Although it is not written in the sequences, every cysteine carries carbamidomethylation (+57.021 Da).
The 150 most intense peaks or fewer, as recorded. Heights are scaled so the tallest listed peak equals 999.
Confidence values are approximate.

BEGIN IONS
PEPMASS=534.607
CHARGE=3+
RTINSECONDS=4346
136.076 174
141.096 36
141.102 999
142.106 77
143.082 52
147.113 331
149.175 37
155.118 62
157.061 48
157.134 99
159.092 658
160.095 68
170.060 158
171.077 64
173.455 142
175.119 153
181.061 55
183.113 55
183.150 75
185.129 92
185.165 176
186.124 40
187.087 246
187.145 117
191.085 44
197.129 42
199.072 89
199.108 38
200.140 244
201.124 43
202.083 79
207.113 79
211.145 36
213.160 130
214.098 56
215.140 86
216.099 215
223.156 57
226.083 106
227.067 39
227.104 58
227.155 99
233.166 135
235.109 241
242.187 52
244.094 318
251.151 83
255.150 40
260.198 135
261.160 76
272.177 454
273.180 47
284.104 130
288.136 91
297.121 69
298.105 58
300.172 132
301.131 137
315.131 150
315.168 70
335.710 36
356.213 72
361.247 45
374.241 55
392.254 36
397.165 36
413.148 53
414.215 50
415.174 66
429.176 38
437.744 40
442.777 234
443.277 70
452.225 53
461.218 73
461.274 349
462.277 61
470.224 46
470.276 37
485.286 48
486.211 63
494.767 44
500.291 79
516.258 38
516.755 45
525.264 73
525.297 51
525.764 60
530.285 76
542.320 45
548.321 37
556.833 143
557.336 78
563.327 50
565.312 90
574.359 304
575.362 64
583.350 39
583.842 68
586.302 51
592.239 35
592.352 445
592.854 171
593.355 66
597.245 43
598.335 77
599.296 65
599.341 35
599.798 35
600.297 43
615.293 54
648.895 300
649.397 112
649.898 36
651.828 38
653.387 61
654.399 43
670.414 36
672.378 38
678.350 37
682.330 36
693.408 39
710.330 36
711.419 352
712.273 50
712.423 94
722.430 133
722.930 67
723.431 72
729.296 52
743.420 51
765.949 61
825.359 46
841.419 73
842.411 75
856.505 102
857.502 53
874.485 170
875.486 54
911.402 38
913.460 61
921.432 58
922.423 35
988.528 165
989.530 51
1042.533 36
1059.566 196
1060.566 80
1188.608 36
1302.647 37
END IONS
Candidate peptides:
* LWNEANYHLSNLK, probability 99%
Formula: C73H108N20O21; Calculated monoisotopic mass: 1600.7998 Da; Bonds covered: 11 of 12; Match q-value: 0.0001; Protein: Cyclically-permuted mutarotase family protein (HMPREF0397_0509, D5RBC4); Order not fixed by the main ion series: L1-W2
Explained peaks: immonium Y 136.076; y1 147.113; immonium W 159.092; immonium W iso1 160.095; y2-18 242.187; y2 260.198; a2 272.177; a2 iso1 273.180; int NEA-18 297.121; b2 300.172; int NEA 315.131; int LSN 315.168; y6(2+) 356.213; y3 374.241; b3 414.215; int NYH 415.174; int NEAN 429.176; y7(2+) 437.744; int HLSN 452.225; y4 461.274; y4 iso1 462.277; int ANYH 486.211; y8(2+) 494.767; y9(2+) 530.285; y5 574.359; y5 iso1 575.362; y11(2+) 651.828; y6-18 693.408; b6-18 710.330; y6 711.419; y6 iso1 712.423; y7 874.485; y7 iso1 875.486; y8 988.528; y8 iso1 989.530; y9-17 1042.533; y9 1059.566; y9 iso1 1060.566; y10 1188.608; y11 1302.647

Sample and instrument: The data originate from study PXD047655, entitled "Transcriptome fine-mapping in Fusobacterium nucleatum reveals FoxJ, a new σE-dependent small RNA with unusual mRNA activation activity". Species sampled: Fusobacterium nucleatum subsp. nucleatum ATCC 23726. Sample details: strain: ATCC 23726; material: cells; genome: NZ_CP028109.1. Enzymatic digestion was performed using trypsin. Recorded with HCD fragmentation (instrument: Orbitrap Fusion).